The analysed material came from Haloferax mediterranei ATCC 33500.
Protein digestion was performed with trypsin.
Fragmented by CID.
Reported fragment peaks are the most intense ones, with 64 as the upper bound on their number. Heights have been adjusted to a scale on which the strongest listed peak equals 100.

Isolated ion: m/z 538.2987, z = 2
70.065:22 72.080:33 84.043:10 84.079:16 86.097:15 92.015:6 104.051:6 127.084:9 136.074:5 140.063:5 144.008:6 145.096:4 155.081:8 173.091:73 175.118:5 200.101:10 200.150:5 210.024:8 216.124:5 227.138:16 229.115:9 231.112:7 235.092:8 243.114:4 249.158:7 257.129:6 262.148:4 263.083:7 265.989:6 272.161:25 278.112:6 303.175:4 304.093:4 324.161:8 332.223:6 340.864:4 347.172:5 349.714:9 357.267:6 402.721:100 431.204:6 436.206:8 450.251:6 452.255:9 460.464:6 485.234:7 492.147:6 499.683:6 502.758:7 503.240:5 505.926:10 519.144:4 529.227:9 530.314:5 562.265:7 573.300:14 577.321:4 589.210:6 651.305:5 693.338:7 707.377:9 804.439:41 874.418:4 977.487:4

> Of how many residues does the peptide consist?
11 residues in total.

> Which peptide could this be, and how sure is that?
TAVPGLYAAGR (99%)

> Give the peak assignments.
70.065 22 imm. P
72.080 33 imm. V
84.043 10 ?
84.079 16 ?
86.097 15 imm. L/I
92.015 6 ?
104.051 6 ?
127.084 9 ?
136.074 5 imm. Y
140.063 5 ?
144.008 6 ?
145.096 4 a2
155.081 8 b2-18
173.091 73 b2
175.118 5 y1
200.101 10 int AAG
200.150 5 ?
210.024 8 ?
216.124 5 ?
227.138 16 ?
229.115 9 ?
231.112 7 ?
235.092 8 ?
243.114 4 ?
249.158 7 ?
257.129 6 ?
262.148 4 ?
263.083 7 ?
265.989 6 ?
272.161 25 b3
278.112 6 ?
303.175 4 y3
304.093 4 ?
324.161 8 ?
332.223 6 ?
340.864 4 ?
347.172 5 ?
349.714 9 ?
357.267 6 ?
402.721 100 y8(2+)
431.204 6 ?
436.206 8 ?
450.251 6 ?
452.255 9 y9(2+)
460.464 6 ?
485.234 7 ?
492.147 6 ?
499.683 6 ?
502.758 7 ?
503.240 5 ?
505.926 10 ?
519.144 4 ?
529.227 9 ?
530.314 5 ?
562.265 7 ?
573.300 14 int PGLYAA
577.321 4 ?
589.210 6 ?
651.305 5 ?
693.338 7 ?
707.377 9 y7
804.439 41 y8
874.418 4 ?
977.487 4 ?

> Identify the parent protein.
NAD(P)/FAD-dependent oxidoreductase (trxB, I3R3G7), residues 150 to 160.